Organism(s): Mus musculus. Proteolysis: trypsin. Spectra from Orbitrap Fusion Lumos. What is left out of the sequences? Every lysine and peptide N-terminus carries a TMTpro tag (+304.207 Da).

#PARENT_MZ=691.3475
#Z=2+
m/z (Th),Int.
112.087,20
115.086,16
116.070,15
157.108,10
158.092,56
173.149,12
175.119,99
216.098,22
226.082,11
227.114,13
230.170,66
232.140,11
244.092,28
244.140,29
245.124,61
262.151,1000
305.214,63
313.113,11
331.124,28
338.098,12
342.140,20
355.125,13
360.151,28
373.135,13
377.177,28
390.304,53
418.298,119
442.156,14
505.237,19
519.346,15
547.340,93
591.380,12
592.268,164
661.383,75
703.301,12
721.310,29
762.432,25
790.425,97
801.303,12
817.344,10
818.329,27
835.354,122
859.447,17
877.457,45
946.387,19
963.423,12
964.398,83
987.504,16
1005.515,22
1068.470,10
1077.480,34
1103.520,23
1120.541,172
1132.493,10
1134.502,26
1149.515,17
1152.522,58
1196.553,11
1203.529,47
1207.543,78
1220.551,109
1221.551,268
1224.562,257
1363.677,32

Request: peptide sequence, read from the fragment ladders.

At charge 2+, a precursor m/z of 691.3475 gives a neutral mass of 1380.680 Da.

In the y series, reading runs from the C-terminus and begins at water plus a proton (19.018):
y1 175.119: +156.101 = R
y2 262.151: +87.032 = S
y3 377.177: +115.026 = D
y4 505.237: +128.060 = Q
y5 592.268: +87.031 = S
y6 721.310: +129.042 = E
y7 835.354: +114.044 = N
y8 964.398: +129.044 = E
Spacing between the final y ion and MH+: 417.29 = L/I with the terminal +304.21

b fragments, read from the N-terminus, starting with one proton (1.007):
b1 418.298: +417.291 = L/I with the terminal +304.21
b2 547.340: +129.042 = E
b3 661.383: +114.043 = N
b4 790.425: +129.042 = E
b5 877.457: +87.032 = S
b6 1005.515: +128.058 = Q
b7 1120.541: +115.026 = D
Step from the last b ion to MH+ less water: 243.14 = perhaps R + S (order unknown)

Match: LENESQDSR, calculated mass 1380.681 Da. The mass differences alone cannot distinguish L from I.

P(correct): 99%
Matched peaks: 175.119 is y(1), 262.151 is y(2), 377.177 is y(3), 505.237 is y(4), 592.268 is y(5), 721.310 is y(6), 835.354 is y(7), 964.398 is y(8), 418.298 is b(1), 547.340 is b(2), 661.383 is b(3), 790.425 is b(4), 877.457 is b(5), 1005.515 is b(6), 1120.541 is b(7), 157.108 is y(1)-H2O, 158.092 is y(1)-NH3, 244.140 is y(2)-H2O, 245.124 is y(2)-NH3, 360.151 is y(3)-NH3, 703.301 is y(6)-H2O, 817.344 is y(7)-H2O, 818.329 is y(7)-NH3, 946.387 is y(8)-H2O, 859.447 is b(5)-H2O, 987.504 is b(6)-H2O, 1103.520 is b(7)-NH3, 390.304 is a(1), 519.346 is a(2), 762.432 is a(4), 216.098 is internal SQ, 226.082 is internal EN-H2O, 244.092 is internal EN, 313.113 is internal NES-H2O, 331.124 is internal NES, 355.125 is internal ENE-H2O, 373.135 is internal ENE, 112.087 is immonium R-NH3, 305.214 is intact tag